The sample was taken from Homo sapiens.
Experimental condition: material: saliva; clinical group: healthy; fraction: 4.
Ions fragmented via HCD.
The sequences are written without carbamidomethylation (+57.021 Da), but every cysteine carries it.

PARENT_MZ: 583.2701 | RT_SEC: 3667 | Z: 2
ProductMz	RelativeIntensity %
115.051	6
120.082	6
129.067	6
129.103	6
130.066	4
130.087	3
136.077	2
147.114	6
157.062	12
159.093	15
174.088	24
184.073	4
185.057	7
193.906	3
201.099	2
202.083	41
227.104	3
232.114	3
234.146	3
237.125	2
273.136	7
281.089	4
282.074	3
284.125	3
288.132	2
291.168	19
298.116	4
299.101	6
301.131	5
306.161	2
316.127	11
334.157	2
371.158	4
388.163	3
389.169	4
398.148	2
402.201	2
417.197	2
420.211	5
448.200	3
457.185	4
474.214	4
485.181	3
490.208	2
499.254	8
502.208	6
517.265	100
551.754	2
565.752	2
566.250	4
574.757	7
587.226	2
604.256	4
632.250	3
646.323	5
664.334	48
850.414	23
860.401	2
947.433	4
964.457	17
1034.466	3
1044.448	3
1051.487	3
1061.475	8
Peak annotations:
- y1, 147.114
- y2, 234.146
- y3, 291.168
- y4, 420.211
- y5, 517.265
- y6, 664.334
- y7, 850.414
- y8, 964.457
- y9, 1051.487
- b2, 202.083
- b3, 316.127
- b4, 502.208
- y1-18, 129.103
- y1-17, 130.087
- y4-18, 402.201
- y5-18, 499.254
- y6-18, 646.323
- y7-17^2, 417.197
- y8-17, 947.433
- y8-17^2, 474.214
- y9-17, 1034.466
- b2-18, 184.073
- b2-17, 185.057
- b3-18, 298.116
- b3-17, 299.101
- b4-17, 485.181
- b5-17, 632.250
- a2, 174.088
- a3, 288.132
- parent-17^2, 574.757
- PE internal, 227.104
- NW-28 internal, 273.136
- PEG internal, 284.125
- NW internal, 301.131
- WF-28 internal, 306.161
- WF internal, 334.157
- PEGS internal, 371.158
- SNW internal, 388.163
- NWF internal, 448.200
- imm F, 120.082
- imm W, 159.093
Rank 1: NSNWFPEGSK (99%)
Modified residues: none; Calculated monoisotopic mass: 1164.5200 Da; Cleavages seen: 9 of 9; Residues whose order the peaks leave open: none